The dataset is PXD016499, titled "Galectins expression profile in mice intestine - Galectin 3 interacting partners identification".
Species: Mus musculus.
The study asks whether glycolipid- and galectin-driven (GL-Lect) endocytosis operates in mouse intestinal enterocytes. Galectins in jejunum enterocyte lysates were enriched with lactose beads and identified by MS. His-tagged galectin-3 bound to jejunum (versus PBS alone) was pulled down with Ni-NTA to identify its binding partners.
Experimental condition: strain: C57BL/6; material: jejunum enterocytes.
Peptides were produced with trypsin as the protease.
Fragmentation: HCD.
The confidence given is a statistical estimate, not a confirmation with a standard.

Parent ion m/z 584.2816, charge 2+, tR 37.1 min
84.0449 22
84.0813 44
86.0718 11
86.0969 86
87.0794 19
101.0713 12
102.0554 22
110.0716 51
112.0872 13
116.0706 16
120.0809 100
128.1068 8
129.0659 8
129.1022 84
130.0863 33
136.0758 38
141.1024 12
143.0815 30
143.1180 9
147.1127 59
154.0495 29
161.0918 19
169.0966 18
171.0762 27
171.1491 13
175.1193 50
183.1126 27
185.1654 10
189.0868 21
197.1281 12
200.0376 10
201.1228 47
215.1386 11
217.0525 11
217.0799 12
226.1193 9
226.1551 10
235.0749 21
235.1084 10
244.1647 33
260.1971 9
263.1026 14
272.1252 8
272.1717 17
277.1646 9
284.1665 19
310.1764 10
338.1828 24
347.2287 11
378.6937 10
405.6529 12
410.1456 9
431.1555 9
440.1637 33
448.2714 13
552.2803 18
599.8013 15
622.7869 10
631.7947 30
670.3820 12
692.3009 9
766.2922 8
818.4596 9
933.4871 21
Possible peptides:
- SM(+15.99)DEQLTSLK (confidence 0.99)
Modified residues: oxidation on M2 | Monoisotopic mass: 1166.5489 Da | Error: -0.2 ppm | Intensity explained: 35% | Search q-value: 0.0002 | Measured neutral mass: 1166.549 Da | Order taken from the database: S1-M2, E4-L6
Ion assignments: immonium E-H2O 84.0449, immonium K-NH3 84.0813, immonium L/I 86.0969, immonium Q 101.0713, immonium E 102.0554, y1-H2O 129.1022, y1-NH3 130.0863, y1 147.1127, b2-CH4SO 171.0762, b2 235.0749, y2 260.1971, y3 347.2287, y4 448.2714, parent-CH4SO++ 552.2803, y7 818.4596, y8 933.4871